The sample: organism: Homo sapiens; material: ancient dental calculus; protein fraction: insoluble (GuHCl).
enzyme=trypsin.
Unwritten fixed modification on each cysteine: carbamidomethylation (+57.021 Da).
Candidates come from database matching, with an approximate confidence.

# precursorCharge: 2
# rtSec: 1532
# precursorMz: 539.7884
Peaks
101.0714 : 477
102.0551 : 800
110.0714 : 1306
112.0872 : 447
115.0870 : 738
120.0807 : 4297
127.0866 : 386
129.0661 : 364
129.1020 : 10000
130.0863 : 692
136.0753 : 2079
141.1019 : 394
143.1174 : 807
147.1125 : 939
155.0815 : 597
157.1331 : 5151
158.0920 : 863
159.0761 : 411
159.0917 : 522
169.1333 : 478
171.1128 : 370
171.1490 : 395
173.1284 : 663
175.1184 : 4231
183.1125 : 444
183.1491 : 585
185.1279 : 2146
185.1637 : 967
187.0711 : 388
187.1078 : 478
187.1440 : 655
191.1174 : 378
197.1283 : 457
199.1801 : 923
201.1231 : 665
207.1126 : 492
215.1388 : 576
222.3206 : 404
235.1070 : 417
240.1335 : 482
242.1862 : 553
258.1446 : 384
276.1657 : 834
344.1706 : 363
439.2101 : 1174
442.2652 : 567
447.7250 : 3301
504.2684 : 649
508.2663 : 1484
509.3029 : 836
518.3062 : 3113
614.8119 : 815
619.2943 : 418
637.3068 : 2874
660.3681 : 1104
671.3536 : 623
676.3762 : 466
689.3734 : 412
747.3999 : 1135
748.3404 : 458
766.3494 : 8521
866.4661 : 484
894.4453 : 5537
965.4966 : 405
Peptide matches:
- ALKEEFWR - firm
PTMs: none | Share of listed intensity explained: 54% | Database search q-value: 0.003 | Order taken from the database: F6-W7
Matched peaks: imm(E) (102.06) | imm(R-NH3) (112.09) | imm(F) (120.08) | a2+ (157.13) | y1-NH3+ (158.09) | imm(W) (159.09) | y1+ (175.12) | b2+ (185.13) | int. KE-H2O (240.13) | int. LK (242.19) | int. KE (258.14) | y2-NH3+ (344.17) | y6-NH3++ (439.21) | b4+ (442.27) | y6++ (447.73) | y7++ (504.27) | y3+ (508.27) | y4-H2O+ (619.29) | y4+ (637.31) | y5-H2O+ (748.34) | y5+ (766.35) | y6+ (894.45)